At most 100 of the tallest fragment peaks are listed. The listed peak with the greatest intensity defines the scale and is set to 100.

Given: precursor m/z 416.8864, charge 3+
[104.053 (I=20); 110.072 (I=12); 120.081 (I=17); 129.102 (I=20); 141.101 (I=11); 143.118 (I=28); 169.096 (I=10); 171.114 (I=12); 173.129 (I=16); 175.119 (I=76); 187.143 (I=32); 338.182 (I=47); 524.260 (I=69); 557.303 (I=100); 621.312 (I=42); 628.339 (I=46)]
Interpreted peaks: 175.119 y1 +R, 338.182 y2 +Y, 524.260 y3 +W, 621.312 y4 +P, 557.303 b5, 628.339 b6 +A, 141.101 int. AP-CO, 169.096 int. AP
Peptide call: ATRLDAPWYR
Estimated confidence: 0.99
Modifications: none
Calculated mass: 1247.6411 Da
Precursor mass error: -3.0 ppm
Measured neutral mass: 1247.637 Da
Order not fixed by the main ion series: A1-D5

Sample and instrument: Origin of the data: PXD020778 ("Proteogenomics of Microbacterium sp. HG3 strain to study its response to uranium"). The sample is from Microbacterium sp. Proteolysis was carried out with trypsin. The experiment used Q Exactive HF as its mass spectrometer.